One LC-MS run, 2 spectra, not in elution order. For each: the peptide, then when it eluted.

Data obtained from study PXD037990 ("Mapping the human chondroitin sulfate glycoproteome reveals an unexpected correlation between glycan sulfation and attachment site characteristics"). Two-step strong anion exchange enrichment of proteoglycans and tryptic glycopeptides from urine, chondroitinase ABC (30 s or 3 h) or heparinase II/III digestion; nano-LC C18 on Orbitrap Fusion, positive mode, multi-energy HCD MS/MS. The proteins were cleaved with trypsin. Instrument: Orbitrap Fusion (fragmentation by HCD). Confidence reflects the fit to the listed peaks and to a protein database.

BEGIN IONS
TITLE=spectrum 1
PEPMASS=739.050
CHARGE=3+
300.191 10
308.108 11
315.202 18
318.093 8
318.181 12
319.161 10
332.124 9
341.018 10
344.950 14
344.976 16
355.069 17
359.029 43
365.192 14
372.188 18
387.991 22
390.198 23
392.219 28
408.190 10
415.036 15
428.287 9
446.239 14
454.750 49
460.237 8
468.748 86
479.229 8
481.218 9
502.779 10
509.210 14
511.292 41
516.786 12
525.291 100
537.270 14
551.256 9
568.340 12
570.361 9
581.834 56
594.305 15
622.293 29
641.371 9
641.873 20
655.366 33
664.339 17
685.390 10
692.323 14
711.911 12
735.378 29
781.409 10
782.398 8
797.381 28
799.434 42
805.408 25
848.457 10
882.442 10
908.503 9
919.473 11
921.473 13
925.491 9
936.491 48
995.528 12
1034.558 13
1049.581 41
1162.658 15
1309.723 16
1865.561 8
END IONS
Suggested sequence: KSVLAADNHLIFIGSNINSSD [secure]
What each peak is:
525.291 b10²⁺
468.748 b9²⁺
581.834 b11²⁺
936.491 b9
799.434 b8
1049.581 b10
655.366 b12²⁺
372.188 internal IGSN
315.202 b3
1309.723 b12
1162.658 b11
365.192 internal NHL
711.911 b13²⁺
318.181 internal FIG
308.108 y3
919.473 b9-NH3
685.390 b7
300.191 internal SVL
570.361 b6
428.287 b4
460.237 b9-NH3²⁺
782.398 b8-NH3
tR = 56.3 min

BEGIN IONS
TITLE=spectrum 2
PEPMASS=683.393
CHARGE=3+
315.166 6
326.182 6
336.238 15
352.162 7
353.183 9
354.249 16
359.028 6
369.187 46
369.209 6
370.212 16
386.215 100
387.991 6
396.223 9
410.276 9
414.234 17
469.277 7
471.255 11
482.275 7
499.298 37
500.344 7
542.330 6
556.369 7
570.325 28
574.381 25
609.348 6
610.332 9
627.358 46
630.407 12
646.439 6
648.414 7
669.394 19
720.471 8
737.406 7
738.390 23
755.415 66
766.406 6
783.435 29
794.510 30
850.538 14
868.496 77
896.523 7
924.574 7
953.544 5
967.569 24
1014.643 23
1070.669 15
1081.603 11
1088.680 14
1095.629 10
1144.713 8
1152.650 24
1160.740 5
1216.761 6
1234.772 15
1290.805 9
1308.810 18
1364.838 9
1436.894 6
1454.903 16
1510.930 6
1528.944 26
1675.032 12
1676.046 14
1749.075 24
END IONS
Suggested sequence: ADKVGVVNIGQVLQQIPNR [secure]
What each peak is:
386.215 y3
868.496 y7
755.415 y6
627.358 y5
369.187 y3-NH3
499.298 y4
783.435 b8
570.325 b6
967.569 y8
1152.650 y10
738.390 y6-NH3
669.394 b7
414.234 b4
370.212 internal LQQ
471.255 b5
1081.603 b11
1095.629 y9
396.223 b4-H2O
610.332 y5-NH3
896.523 b9
482.275 y4-NH3
469.277 internal QVLQ
766.406 b8-NH3
315.166 b3
542.330 a6
953.544 b10
tR = 56.9 min